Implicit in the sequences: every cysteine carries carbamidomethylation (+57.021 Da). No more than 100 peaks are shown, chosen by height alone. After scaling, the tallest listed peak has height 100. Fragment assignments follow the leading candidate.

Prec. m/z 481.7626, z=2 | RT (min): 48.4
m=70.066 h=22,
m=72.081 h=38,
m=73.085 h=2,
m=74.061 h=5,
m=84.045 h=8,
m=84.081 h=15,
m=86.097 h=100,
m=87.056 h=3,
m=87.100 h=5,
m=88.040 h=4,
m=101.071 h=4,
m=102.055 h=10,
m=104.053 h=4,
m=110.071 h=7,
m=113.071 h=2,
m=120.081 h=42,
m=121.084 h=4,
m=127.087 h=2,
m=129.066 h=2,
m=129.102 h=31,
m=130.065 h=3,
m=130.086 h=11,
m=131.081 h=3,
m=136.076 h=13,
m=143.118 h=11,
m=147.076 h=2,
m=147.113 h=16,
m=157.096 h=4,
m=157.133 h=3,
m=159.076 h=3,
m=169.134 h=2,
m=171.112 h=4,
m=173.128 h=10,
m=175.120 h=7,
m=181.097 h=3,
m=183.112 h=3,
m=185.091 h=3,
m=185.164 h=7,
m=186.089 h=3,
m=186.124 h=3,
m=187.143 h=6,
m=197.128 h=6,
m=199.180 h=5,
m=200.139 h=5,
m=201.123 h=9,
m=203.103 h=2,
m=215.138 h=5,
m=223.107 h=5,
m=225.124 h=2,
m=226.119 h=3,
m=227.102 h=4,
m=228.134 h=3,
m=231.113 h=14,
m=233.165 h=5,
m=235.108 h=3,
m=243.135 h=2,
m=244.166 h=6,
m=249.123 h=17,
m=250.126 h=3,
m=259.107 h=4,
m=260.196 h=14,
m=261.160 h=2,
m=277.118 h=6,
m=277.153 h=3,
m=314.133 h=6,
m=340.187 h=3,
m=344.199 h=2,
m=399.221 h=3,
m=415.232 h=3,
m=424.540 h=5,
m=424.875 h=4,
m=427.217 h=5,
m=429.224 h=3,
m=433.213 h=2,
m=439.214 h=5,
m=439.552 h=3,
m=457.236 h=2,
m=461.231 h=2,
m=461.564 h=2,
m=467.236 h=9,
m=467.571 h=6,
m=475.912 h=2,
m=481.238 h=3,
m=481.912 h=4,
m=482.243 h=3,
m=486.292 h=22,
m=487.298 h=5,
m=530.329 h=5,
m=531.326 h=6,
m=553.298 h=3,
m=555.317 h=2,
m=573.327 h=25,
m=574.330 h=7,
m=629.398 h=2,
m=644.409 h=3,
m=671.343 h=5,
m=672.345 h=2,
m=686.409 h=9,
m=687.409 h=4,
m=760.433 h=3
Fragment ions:
* 147.11 = y1
* 260.20 = y2
* 486.29 = y4
* 573.33 = y5
* 686.41 = y6
* 277.12 = b2
* 129.10 = y1-18
* 130.09 = y1-17
* 555.32 = y5-18
* 259.11 = b2-18
* 102.06 = a1
* 249.12 = a2
* 157.10 = int SP-28
* 173.13 = int IS-28
* 183.11 = int IS-18
* 185.09 = int SP
* 201.12 = int IS
* 215.14 = int EI-28
* 225.12 = int EI-18
* 227.10 = int PE
* 233.17 = int FI-28
* 243.14 = int EI
* 261.16 = int FI
* 314.13 = int SPE
* 340.19 = int PEI
* 427.22 = int ISPE
* 70.07 = P immonium
* 84.05 = E-18 immonium
* 84.08 = K-17 immonium
* 86.10 = L/I immonium
* 120.08 = F immonium
* 87.10 = L/I immonium 13C
* 121.08 = F immonium 13C
* 250.13 = a2 13C
* 487.30 = y4 13C
* 574.33 = y5 13C
* 687.41 = y6 13C
Plausible peptides:
- EFISPEIK (very strong, 99%)
PTMs: none
Molecular formula: C45H71N9O14
Mass error: -1.5 ppm
Share of listed intensity explained: 60%
Cleavages seen: 5 of 7
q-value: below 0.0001
Protein's organism: Nasonia vitripennis
Order not shown by the fragments: E1-F2, P5-E6

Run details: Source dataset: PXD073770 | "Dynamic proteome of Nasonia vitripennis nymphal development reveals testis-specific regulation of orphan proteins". The biological material was derived from Nasonia vitripennis. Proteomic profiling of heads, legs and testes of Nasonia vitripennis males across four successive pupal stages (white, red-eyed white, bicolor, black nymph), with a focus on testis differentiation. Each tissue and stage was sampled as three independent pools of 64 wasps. Peptides were generated by digestion with trypsin. Tandem mass spectra were obtained on Q Exactive HF.